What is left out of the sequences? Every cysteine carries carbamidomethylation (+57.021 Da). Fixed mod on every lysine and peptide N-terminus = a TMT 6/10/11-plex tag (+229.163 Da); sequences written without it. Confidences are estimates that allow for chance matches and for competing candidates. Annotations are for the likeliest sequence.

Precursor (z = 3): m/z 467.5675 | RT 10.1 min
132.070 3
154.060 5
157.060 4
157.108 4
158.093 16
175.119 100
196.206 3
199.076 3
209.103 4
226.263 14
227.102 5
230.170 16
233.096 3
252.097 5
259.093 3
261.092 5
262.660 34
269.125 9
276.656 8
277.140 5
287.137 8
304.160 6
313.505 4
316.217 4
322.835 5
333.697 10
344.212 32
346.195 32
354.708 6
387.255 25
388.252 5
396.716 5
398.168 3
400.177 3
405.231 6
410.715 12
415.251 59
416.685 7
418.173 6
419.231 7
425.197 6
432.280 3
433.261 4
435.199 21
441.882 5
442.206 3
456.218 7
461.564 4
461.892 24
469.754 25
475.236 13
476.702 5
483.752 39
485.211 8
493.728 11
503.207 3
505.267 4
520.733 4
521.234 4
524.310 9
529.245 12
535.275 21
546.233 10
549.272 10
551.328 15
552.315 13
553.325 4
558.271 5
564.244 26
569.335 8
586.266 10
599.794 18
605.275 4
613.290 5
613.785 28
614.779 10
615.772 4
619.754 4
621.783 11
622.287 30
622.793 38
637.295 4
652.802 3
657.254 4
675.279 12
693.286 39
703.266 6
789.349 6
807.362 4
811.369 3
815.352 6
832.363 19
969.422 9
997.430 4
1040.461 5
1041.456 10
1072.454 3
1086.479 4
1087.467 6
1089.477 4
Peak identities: y1 (175.119); y2 (304.160); y3 (435.199); y4 (564.244); y5 (693.286); y6++ (425.197); y7++ (493.728); y8++ (529.245); b1 (344.212); b2 (415.251); b3 (552.315); b3++ (276.656); b4++ (354.708); b5++ (419.231); b6++ (483.752); b7++ (549.272); b8++ (613.785); y1-H2O (157.108); y1-NH3 (158.093); y2-NH3 (287.137); y3-NH3 (418.173); y3-H2O++ (209.103); y4-H2O (546.233); y5-H2O (675.279); y6-NH3 (832.363); y6-NH3++ (416.685); y7-NH3 (969.422); y7-NH3++ (485.211); y8-NH3 (1040.461); y8-NH3++ (520.733); b3-NH3 (535.275); b4-NH3++ (346.195); b5-NH3++ (410.715); b6-NH3++ (475.236); b8-NH3++ (605.275); a1 (316.217); a2 (387.255); a3 (524.310); precursor-H2O+++ (461.564); precursor-NH3+++ (461.892); int. EM-CO (233.096); int. EE (259.093); int. EM (261.092); intact tag (230.170); y8-NH3++ isotope (521.234)
Rank 1: NAHREEMER
Confidence in the match: 99%
Chemical formula: C53[13C]4H94N19[15N]O19S; Mass error: -1.6 ppm; Backbone bonds with an ion: 8 of 8; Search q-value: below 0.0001; Stretches of unproven order: none

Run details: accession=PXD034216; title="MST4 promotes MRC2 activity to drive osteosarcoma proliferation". The origin of the sample is Homo sapiens. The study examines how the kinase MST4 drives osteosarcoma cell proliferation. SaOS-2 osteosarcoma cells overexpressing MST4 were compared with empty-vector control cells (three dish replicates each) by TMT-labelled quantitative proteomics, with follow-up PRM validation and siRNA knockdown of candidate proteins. Experimental condition: strain: SaOS-2; material: osteosarcoma cells; tmt mix: MST4 overexpression and empty vector control, three replicates each. The enzyme used for digestion was trypsin. Peptides were fragmented with HCD and the spectra were recorded on Orbitrap Fusion.